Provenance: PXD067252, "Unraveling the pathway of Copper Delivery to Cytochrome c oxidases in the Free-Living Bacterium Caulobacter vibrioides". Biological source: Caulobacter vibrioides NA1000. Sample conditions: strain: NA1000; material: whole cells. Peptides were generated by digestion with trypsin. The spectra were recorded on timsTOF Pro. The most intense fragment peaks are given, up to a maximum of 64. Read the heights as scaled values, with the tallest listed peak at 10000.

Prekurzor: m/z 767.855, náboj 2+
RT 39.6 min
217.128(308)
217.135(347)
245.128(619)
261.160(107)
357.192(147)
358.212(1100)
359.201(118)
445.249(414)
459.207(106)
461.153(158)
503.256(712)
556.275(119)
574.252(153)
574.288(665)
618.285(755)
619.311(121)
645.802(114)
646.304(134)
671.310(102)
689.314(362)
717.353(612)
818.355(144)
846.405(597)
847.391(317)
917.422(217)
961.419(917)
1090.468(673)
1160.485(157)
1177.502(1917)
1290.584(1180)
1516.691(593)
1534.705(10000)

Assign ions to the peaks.
217.14 → a2
245.13 → b2
261.16 → internal FL
357.19 → y3-17
358.21 → b3
445.25 → b4
461.15 → internal SEDE
503.26 → y4
556.28 → b5-18
574.29 → b5
618.29 → y5
645.80 → y11^2
646.30 → y11^2 13C
671.31 → b6-18
689.31 → b6
717.35 → y6
818.36 → b7
846.41 → y7
917.42 → b8
961.42 → y8
1090.47 → y9
1160.49 → y10-17
1177.50 → y10
1290.58 → y11
1534.71 → prec

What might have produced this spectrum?
1) PFLSEDEVDEQAR | 0.99

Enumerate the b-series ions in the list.
b2, b3, b4, b5, b6, b7 and b8.